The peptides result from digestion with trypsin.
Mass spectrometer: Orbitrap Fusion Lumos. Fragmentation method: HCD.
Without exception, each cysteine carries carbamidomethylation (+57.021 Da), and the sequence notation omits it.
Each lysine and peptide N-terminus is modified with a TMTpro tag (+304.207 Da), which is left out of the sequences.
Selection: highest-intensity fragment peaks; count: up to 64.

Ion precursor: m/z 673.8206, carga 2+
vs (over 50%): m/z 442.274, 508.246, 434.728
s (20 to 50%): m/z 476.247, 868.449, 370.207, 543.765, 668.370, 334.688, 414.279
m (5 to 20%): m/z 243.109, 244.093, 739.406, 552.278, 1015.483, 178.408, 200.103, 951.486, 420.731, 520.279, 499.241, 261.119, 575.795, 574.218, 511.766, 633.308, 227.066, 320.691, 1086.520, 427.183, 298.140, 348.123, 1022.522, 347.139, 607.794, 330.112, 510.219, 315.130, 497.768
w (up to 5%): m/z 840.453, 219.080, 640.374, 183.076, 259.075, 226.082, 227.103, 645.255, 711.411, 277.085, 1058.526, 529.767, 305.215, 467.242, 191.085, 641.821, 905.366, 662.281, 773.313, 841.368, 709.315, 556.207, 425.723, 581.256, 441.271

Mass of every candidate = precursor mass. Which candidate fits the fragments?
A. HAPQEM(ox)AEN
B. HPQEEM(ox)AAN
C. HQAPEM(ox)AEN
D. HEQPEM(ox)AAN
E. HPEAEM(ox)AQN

Candidate E. The b and y ion matches total 3 for A, 3 for B, 3 for C, 3 for D and 13 for E.

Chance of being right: 0.99
Annotated peaks: 442.27: b1, 508.25: b6++, 434.73: b5++, 868.45: b5, 370.21: b4++, 543.77: b7++, 668.37: b3, 414.28: a1, 243.11: y2-H2O, 244.09: y2-NH3, 739.41: b4, 1015.48: b6, 200.10: int AQ, 951.49: b6-CH4SO, 499.24: b6-H2O++, 261.12: y2, 574.22: int PEAEM(ox), 1086.52: b7, 427.18: int PEAE, 298.14: int PEA, 348.12: int AEM(ox), 1022.52: b7-CH4SO, 347.14: int M(ox)AQ, 607.79: b8++, 330.11: int AEM(ox)-H2O, 315.13: y3-NH3, 840.45: a5, 219.08: int M(ox)A, 640.37: a3, 259.08: int EM(ox)-H2O, 227.10: int PE, 645.26: int PEAEM(ox)A, 711.41: a4, 277.09: int EM(ox), 1058.53: a7, 305.22: intact tag, 191.09: int M(ox)A-CO, 641.82: prec-CH4SO++, 905.37: y8, 841.37: y8-CH4SO, 425.72: b5-H2O++